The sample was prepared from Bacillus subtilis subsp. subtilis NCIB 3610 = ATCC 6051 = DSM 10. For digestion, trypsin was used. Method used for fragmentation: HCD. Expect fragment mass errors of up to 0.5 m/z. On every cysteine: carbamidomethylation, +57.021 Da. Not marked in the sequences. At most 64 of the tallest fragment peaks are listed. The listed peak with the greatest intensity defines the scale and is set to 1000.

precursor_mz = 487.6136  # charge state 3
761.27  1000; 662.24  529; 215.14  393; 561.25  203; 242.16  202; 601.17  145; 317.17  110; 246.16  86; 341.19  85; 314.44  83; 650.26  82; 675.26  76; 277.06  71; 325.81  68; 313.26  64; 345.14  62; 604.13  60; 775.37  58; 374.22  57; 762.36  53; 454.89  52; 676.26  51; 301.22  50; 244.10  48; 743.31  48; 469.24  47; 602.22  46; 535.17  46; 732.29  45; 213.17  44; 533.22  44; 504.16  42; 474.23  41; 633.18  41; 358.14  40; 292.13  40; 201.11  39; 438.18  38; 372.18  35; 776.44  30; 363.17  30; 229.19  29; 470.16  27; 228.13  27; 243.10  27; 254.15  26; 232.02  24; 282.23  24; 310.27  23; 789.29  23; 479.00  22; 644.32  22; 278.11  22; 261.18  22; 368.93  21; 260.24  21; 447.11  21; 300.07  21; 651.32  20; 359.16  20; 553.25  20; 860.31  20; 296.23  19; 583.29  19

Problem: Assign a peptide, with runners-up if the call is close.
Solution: VIKPDPPIPGHYK - 0.99

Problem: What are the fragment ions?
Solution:
| m/z | ion |
|---|---|
| 561.25 | y10++ |
| 601.17 | y5 |
| 317.17 | b6-NH3++ or b6-H2O++ |
| 341.19 | b3 |
| 650.26 | b6 |
| 313.26 | a3 |
| 602.22 | y5 M+1 |
| 213.17 | b2 |
| 504.16 | y4 |
| 438.18 | b4 |
| 447.11 | y3 |
| 651.32 | b6 M+1 |
| 553.25 | b5 |
| 860.31 | b8 |

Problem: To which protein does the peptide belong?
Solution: Dihydroneopterin aldolase (folB, P28823), residues 97 to 109.